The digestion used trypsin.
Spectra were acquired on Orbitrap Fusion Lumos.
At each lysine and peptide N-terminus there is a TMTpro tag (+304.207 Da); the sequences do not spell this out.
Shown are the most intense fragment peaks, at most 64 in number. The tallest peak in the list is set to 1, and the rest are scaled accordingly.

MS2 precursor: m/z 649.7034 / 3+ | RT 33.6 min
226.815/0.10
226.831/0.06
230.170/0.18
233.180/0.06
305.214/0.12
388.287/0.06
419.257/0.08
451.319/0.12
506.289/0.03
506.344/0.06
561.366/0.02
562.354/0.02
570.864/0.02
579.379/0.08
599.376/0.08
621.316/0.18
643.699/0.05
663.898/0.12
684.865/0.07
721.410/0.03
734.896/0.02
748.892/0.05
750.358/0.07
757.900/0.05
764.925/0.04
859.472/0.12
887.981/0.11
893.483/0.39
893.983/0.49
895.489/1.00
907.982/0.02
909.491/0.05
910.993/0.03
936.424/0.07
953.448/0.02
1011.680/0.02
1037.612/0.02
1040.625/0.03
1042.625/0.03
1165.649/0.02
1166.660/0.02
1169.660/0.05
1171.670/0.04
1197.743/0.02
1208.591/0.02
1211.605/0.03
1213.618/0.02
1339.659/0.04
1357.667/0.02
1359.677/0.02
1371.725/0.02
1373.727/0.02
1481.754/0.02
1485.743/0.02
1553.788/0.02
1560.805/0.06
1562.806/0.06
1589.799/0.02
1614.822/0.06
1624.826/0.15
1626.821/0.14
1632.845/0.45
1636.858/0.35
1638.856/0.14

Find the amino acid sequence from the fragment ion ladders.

Taking the precursor at m/z 649.7034 with its charge of 3+, we get a neutral mass of 1946.088 Da.

For the y series, read from the C-terminus and start from water plus a proton (19.018):
y1 451.319: +432.301 = K(+304.21)
y2 579.379: +128.060 = Q
y3 1011.680: +432.301 = K(+304.21)
y? 1197.743: +186.063 = a gap that could be W, or A + D, or E + G
How far from the last y ion to MH+? 749.35 = an unresolved gap

b ladder from the N-terminus, baseline proton = 1.007:
b1 419.257: +418.250 = N with the terminal +304.21
b2 506.289: +87.032 = S
b3 621.316: +115.027 = D
b4 750.358: +129.042 = E
b? 936.424: +186.066 = a gap that could be W, or A + D, or E + G
From: last b ion; to: whole peptide (MH+ - H2O); difference: 992.66 = an unresolved gap

The steps fix NSDE[gap 186.066]KQK, where a mass stands for residues that they leave open.

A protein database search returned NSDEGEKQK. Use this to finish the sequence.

186.066: GE, 186.064 by calculation
The peptide's calculated mass is 1946.089 Da.

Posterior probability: 0.99
Fragment ions: 305.214 [whole tag], 419.257 [b1], 451.319 [y1], 506.289 [b2], 506.344 [y3^2+], 561.366 [y2-18], 562.354 [y2-17], 570.864 [y4^2+], 579.379 [y2], 599.376 [y5^2+], 621.316 [b3], 643.699 [prec-18^3+], 663.898 [y6^2+], 684.865 [b7^2+], 721.410 [y7^2+], 748.892 [b8^2+], 750.358 [b4], 764.925 [y8^2+], 936.424 [b6], 1011.680 [y3], 1197.743 [y5]